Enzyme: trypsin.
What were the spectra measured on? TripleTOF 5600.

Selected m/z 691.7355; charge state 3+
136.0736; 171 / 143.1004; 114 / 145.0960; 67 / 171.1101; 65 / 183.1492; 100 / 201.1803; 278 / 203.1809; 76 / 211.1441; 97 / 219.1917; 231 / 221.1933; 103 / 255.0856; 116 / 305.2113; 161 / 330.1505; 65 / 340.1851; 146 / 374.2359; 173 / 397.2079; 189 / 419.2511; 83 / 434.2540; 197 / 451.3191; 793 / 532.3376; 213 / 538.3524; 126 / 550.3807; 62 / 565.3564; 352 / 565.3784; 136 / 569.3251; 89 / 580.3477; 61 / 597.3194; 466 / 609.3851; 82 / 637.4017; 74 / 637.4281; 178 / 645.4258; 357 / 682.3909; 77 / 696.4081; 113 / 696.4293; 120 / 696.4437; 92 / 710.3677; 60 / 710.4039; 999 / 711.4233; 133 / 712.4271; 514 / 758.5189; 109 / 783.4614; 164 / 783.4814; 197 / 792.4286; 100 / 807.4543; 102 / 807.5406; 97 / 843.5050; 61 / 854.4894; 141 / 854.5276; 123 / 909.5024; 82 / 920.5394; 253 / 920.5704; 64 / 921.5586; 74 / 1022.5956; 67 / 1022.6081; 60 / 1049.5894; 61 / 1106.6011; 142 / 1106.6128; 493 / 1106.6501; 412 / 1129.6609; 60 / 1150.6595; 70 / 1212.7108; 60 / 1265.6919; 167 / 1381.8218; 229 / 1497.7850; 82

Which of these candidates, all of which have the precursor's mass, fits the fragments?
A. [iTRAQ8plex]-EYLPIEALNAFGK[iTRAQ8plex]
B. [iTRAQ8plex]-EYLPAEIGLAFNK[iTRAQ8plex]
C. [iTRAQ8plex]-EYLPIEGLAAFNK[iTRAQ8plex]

Answer: C
The b and y ion matches total 8 for A, 9 for B and 13 for C.

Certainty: 99%
Interpreted peaks:
  136.0736 Imm-Y
  183.1492 internal LP-CO
  211.1441 internal LP
  305.2113 tag ion
  340.1851 internal PIE
  397.2079 internal PIEG
  434.2540 b_1
  451.3191 y_1
  565.3564 y_2
  569.3251 a_2
  597.3194 b_2
  682.3909 y_10(2+)
  710.4039 b_3
  712.4271 y_3
  783.4614 y_4
  807.4543 b_4
  854.4894 y_5
  920.5394 b_5
  1049.5894 b_6
  1106.6011 b_7